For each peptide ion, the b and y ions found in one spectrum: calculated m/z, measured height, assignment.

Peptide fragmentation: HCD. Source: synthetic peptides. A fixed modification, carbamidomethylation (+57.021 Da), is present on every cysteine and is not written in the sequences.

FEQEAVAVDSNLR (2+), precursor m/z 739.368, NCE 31
    175.1190 0.08 (y1)
    277.1183 0.23 (b2)
    288.2030 0.03 (y2)
    402.2459 0.02 (y3)
    405.1768 0.17 (b3)
    489.2780 0.37 (y4)
    534.2195 0.08 (b4)
    601.3122 0.01 (y11^2)
    604.3049 0.29 (y5)
    605.2566 0.08 (b5)
    703.3734 0.33 (y6)
    774.4105 1.00 (y7)
    873.4789 0.53 (y8)
    944.5160 0.46 (y9)
    1073.5586 0.27 (y10)
    1201.6172 0.11 (y11)
    1330.6598 0.01 (y12)

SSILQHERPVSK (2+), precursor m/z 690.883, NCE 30
    147.1128 0.04 (y1)
    175.0713 0.04 (b2)
    234.1448 0.18 (y2)
    288.1554 0.47 (b3)
    401.2395 0.25 (b4)
    426.7379 0.13 (y7^2)
    430.2660 0.25 (y4)
    490.7672 0.15 (y8^2)
    529.2980 0.06 (b5)
    547.3093 0.55 (y9^2)
    574.3146 0.20 (b10^2)
    586.3671 0.37 (y5)
    603.8513 0.37 (y10^2)
    617.8306 0.20 (b11^2)
    647.3673 0.14 (y11^2)
    666.3569 0.14 (b6)
    715.4097 0.43 (y6)
    795.3995 0.12 (b7)
    852.4686 1.00 (y7)
    951.5007 0.27 (b8)
    980.5272 0.72 (y8)
    1093.6113 0.40 (y9)
    1147.6218 0.08 (b10)

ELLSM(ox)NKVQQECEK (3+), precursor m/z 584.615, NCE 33
    147.1128 0.31 (y1)
    243.1339 0.35 (b2)
    436.1860 0.22 (y3)
    524.7582 0.07 (y8^2)
    565.2286 0.11 (y4)
    581.7797 0.21 (y9^2)
    655.2974 0.30 (y10^2)
    693.2872 0.20 (y5)
    698.8134 1.00 (y11^2)
    704.3284 0.12 (b6)
    755.3554 0.61 (y12^2)
    821.3458 0.23 (y6)
    920.4142 0.28 (y7)
    1162.5521 0.08 (y9)

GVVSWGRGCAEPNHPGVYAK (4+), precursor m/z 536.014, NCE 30
    147.1128 0.30 (y1)
    157.0972 0.34 (b2)
    218.1499 0.10 (y2)
    256.1656 0.10 (b3)
    269.1552 0.02 (y5^2)
    317.6816 0.07 (y6^2)
    343.1976 0.04 (b4)
    381.2133 0.04 (y3)
    386.2110 0.07 (y7^2)
    443.2325 0.12 (y8^2)
    491.7589 0.39 (y9^2)
    519.2527 0.03 (y14^3)
    538.2598 0.17 (y15^3)
    600.2863 0.31 (y16^3)
    629.2969 1.00 (y17^3)
    634.3559 0.44 (y6)
    662.3197 0.44 (y18^3)
    806.8861 0.06 (y15^2)
    943.4418 0.10 (y17^2)
    982.5105 0.11 (y9)

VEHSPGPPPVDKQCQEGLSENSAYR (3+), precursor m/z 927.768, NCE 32
    175.1190 0.10 (y1)
    229.1183 0.02 (b2)
    338.1823 0.04 (y2)
    366.1772 0.66 (b3)
    401.1981 0.02 (b8^2)
    453.2092 0.62 (b4)
    496.2514 0.04 (y4)
    550.2620 0.02 (b5)
    607.2834 0.12 (b6)
    610.2944 0.12 (y5)
    684.8489 0.02 (b13^2)
    704.3362 0.03 (b7)
    739.3369 0.09 (y6)
    764.8643 0.02 (b14^2)
    801.3890 0.03 (b8)
    826.3690 0.29 (y7)
    835.3835 0.09 (y14^2)
    892.8970 0.06 (y15^2)
    893.4149 0.07 (b16^2)
    939.4531 0.08 (y8)
    978.4677 0.03 (b18^2)
    990.9576 0.14 (y17^2)
    996.4745 0.35 (y9)
    1039.4840 0.31 (y18^2)
    1088.0104 0.56 (y19^2)
    1112.5371 0.06 (b11)
    1116.5211 0.28 (y20^2)
    1125.5171 0.19 (y10)
    1165.0475 1.00 (y21^2)
    1208.5635 0.20 (y22^2)
    1240.6321 0.02 (b12)
    1253.5757 0.14 (y11)
    1413.6063 0.17 (y12)
    1541.6649 0.08 (y13)
    1669.7599 0.11 (y14)
    1784.7867 0.03 (y15)
    1980.9080 0.04 (y17)

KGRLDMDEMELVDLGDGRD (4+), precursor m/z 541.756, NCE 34
    134.0448 0.37 (y1)
    316.6536 0.04 (y6^2)
    347.1674 0.52 (y3)
    408.7053 0.06 (b7^2)
    462.1943 0.17 (y4)
    473.2266 0.17 (b8^2)
    473.2320 0.17 (b12^3)
    519.2158 1.00 (y5)
    538.7468 0.31 (b9^2)
    544.7646 0.06 (y10^2)
    570.3358 0.06 (b5)
    603.2681 0.99 (b10^2)
    632.2998 0.38 (y6)
    659.8101 0.48 (b11^2)
    660.2997 0.33 (y17^3)
    701.3763 0.04 (b6)
    709.3444 0.05 (b12^2)
    747.3268 0.49 (y7)
    766.8578 0.18 (b13^2)
    816.4033 0.09 (b7)
    846.3952 0.03 (y8)
    945.4459 0.08 (b8)
    1076.4863 0.05 (b9)
    1205.5289 0.07 (b10)

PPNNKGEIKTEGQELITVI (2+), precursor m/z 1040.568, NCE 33
    231.1703 0.09 (y2)
    489.7720 0.06 (b9^2)
    551.2936 0.26 (b5)
    604.8171 0.17 (b11^2)
    697.3572 0.23 (b13^2)
    737.3577 0.24 (b7)
    761.8784 0.60 (b14^2)
    818.4205 1.00 (b15^2)
    850.4418 0.22 (b8)
    874.9625 0.47 (b16^2)
    925.4863 0.14 (b17^2)
    975.0206 0.20 (b18^2)
    978.5367 0.21 (b9)
    1079.5844 0.08 (b10)
    1208.6270 0.13 (b11)

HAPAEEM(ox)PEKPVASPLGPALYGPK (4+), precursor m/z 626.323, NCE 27
    147.1128 0.01 (y1)
    209.1033 0.23 (b2)
    244.1656 0.02 (y2)
    301.1870 0.07 (y3)
    318.1428 0.02 (b6^2)
    373.2158 0.46 (y7^2)
    377.1932 0.07 (b4)
    391.6605 0.16 (b7^2)
    401.7265 0.24 (y8^2)
    464.2504 0.10 (y4)
    468.5590 0.01 (b13^3)
    497.5696 0.05 (b14^3)
    504.7082 0.01 (b9^2)
    506.2358 0.11 (b5)
    506.7949 0.43 (y10^2)
    529.9206 0.09 (b15^3)
    550.3110 0.06 (y11^2)
    567.6152 0.01 (b16^3)
    574.3259 0.01 (y17^3)
    577.3344 0.09 (y5)
    586.6224 0.01 (b17^3)
    617.2820 0.03 (b11^2)
    618.9733 0.01 (b18^3)
    635.2784 0.16 (b6)
    648.3715 0.13 (y6)
    666.8163 0.05 (b12^2)
    680.3470 0.01 (b20^3)
    702.3348 0.14 (b13^2)
    745.4243 0.72 (y7)
    745.8508 0.68 (b14^2)
    765.3961 0.01 (y22^3)
    782.3138 0.32 (b7)
    794.3772 0.02 (b15^2)
    802.4457 1.00 (y8)
    850.9193 0.11 (b16^2)
    860.9852 0.08 (y17^2)
    879.4300 0.07 (b17^2)
    915.5298 0.17 (y9)
    963.4749 0.01 (b19^2)
    1008.4091 0.07 (b9)
    1012.5826 0.10 (y10)
    1099.6146 0.01 (y11)
    1136.5040 0.02 (b10)
    1366.7729 0.01 (y14)

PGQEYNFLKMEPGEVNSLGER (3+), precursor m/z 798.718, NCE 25
    155.0815 0.09 (b2)
    175.1190 0.13 (y1)
    283.1401 0.20 (b3)
    412.1827 0.17 (b4)
    529.2673 1.00 (y10^2)
    561.2991 0.08 (y5)
    575.2460 0.09 (b5)
    604.7921 0.13 (b10^2)
    669.3134 0.51 (b11^2)
    675.3420 0.18 (y6)
    717.8397 0.12 (b12^2)
    723.3563 0.18 (y13^2)
    810.8718 0.10 (b14^2)
    836.3574 0.11 (b7)
    860.4060 0.11 (b15^2)
    910.4540 0.24 (y16^2)
    949.4414 0.20 (b8)
    991.9857 0.20 (y17^2)
    1056.5070 0.18 (y18^2)
    1057.5272 0.98 (y10)
    1077.5364 0.11 (b9)
    1120.5363 0.12 (y19^2)
    1149.0470 0.18 (y20^2)
    1186.5698 0.10 (y11)
    1317.6104 0.13 (y12)
    1337.6195 0.19 (b11)

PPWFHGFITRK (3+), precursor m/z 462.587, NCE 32
    147.1128 0.25 (y1)
    195.1128 0.06 (b2)
    259.1765 0.03 (y4^2)
    303.2139 0.02 (y2)
    333.1634 0.39 (b5^2)
    361.2214 0.09 (y6^2)
    361.6741 0.20 (b6^2)
    381.1921 0.04 (b3)
    404.2616 0.22 (y3)
    429.7509 0.28 (y7^2)
    503.2851 0.21 (y8^2)
    517.3456 0.33 (y4)
    528.2606 0.19 (b4)
    596.3247 0.32 (y9^2)
    620.3247 0.03 (b10^2)
    644.8511 1.00 (y10^2)
    664.4141 0.16 (y5)
    721.4355 0.56 (y6)
    722.3409 0.08 (b6)
    858.4944 0.22 (y7)
    869.4093 0.04 (b7)
    1005.5629 0.19 (y8)
    1191.6422 0.03 (y9)

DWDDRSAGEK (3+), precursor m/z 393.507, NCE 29
    147.1128 0.37 (y1)
    276.1554 0.02 (y2)
    302.1135 0.07 (b2)
    324.1772 0.12 (y6^2)
    333.1768 0.04 (y3)
    381.6907 0.44 (y7^2)
    404.2140 0.05 (y4)
    439.2041 1.00 (y8^2)
    491.2460 0.03 (y5)
    532.2438 0.06 (y9^2)

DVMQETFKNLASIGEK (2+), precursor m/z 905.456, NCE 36
    147.1128 0.52 (y1)
    215.1026 1.00 (b2)
    333.1768 0.86 (y3)
    346.1431 0.15 (b3)
    446.2609 0.18 (y4)
    533.2930 0.54 (y5)
    603.2443 0.13 (b5)
    604.3301 0.17 (y6)
    604.3377 0.17 (y11^2)
    717.4141 0.15 (y7)
    831.4570 0.53 (y8)
    959.5520 0.22 (y9)
    1106.6205 0.18 (y10)
    1207.6681 0.16 (y11)
    1464.7693 0.13 (y13)

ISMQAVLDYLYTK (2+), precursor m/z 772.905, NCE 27
    147.1128 0.05 (y1)
    201.1234 0.19 (b2)
    248.1605 0.16 (y2)
    332.1638 0.03 (b3)
    411.2238 0.25 (y3)
    460.2224 0.16 (b4)
    524.3079 0.12 (y4)
    531.2595 0.19 (b5)
    543.2975 0.01 (y9^2)
    607.3268 0.10 (y10^2)
    630.3279 0.15 (b6)
    672.8470 0.22 (y11^2)
    687.3712 0.24 (y5)
    743.4120 0.04 (b7)
    802.3981 0.44 (y6)
    858.4390 0.03 (b8)
    915.4822 0.93 (y7)
    1014.5506 0.82 (y8)
    1021.5023 0.04 (b9)
    1085.5878 1.00 (y9)
    1134.5863 0.03 (b10)
    1213.6464 0.36 (y10)
    1344.6868 0.17 (y11)
    1431.7189 0.21 (y12)